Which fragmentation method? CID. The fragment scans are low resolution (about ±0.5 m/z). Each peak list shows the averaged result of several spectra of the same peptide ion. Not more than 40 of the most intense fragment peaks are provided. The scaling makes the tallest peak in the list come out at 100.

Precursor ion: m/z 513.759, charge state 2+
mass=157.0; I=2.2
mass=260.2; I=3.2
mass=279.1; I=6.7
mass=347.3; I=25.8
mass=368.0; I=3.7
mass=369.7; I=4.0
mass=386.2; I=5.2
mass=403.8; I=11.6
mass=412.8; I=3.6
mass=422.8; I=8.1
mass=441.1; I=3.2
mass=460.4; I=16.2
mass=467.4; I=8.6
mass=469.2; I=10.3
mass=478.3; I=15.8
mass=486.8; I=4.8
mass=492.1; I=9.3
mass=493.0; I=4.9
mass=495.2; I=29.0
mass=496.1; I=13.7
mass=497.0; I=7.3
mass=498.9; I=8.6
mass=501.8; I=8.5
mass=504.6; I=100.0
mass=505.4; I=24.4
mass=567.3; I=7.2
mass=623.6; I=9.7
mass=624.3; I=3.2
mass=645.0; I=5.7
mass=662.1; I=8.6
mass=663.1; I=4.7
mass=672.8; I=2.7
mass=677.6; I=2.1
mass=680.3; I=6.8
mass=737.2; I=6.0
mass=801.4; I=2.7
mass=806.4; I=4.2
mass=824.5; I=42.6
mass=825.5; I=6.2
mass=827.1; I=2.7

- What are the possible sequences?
  SDSNYISIK
Confidence: 99%
Alternatives: nothing close

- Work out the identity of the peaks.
  p-H2O^2+ at 504.6, y7 at 824.5, y3 at 347.3, y4 at 460.4, y7-H2O^2+ at 403.8, y5 at 623.6, b5 at 567.3, b6 at 680.3, y7 13C at 825.5, b4-H2O at 386.2, y7-H2O at 806.4, y7^2+ at 412.8, y2 at 260.2